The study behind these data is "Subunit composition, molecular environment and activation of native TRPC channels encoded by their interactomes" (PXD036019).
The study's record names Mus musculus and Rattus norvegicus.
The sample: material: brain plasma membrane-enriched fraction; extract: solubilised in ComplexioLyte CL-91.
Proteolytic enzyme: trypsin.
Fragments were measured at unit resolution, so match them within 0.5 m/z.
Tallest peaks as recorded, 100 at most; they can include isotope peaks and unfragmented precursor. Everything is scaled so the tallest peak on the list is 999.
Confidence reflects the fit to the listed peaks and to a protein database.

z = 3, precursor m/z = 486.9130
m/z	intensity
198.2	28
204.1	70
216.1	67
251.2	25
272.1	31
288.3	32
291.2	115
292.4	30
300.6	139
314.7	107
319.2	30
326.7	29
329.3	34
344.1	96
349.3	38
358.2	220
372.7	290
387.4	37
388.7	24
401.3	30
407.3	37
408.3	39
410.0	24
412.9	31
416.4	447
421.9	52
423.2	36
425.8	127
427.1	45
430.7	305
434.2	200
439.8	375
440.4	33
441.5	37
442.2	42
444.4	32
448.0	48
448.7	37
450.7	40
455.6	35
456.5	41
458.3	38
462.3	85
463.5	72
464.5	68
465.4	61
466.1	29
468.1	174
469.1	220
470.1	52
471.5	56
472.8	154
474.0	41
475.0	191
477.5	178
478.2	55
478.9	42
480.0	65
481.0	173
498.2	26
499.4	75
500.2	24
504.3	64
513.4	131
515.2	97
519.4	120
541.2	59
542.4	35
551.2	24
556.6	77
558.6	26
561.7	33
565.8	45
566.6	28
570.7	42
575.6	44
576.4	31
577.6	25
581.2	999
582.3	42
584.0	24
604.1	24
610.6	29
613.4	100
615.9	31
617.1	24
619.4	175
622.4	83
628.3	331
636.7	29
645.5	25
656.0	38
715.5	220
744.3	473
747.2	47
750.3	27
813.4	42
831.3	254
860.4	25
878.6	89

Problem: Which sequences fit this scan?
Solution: SKLWLSYFDDGK
Conf.: 99%

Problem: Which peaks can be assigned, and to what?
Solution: y2+ = 204.1, b2+ = 216.1, y5++ = 291.2, b5++ = 314.7, y3+ = 319.2, b3+ = 329.3, b6++ = 358.2, y6++ = 372.7, y7++ = 416.4, b7-H2O++ = 430.7, y4+ = 434.2, b7++ = 439.8, y8++ = 472.8, p-H2O+++ = 481.0, b8++ = 513.4, b4+ = 515.2, y5+ = 581.2, y5+ iso1 = 582.3, y10-H2O++ = 613.4, b10-H2O++ = 619.4, y10++ = 622.4, b10++ or b5+ = 628.3, b6+ = 715.5, y6+ = 744.3, y7+ = 831.3, b7+ = 878.6

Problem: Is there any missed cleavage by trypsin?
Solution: Uncut after K2; total 1.

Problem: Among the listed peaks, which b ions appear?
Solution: b2, b3, b4, b5, b6, b7 and b8.

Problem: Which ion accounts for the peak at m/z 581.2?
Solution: m/z 581.2 = y5+; the last 5 residues (FDDGK), charge 1+.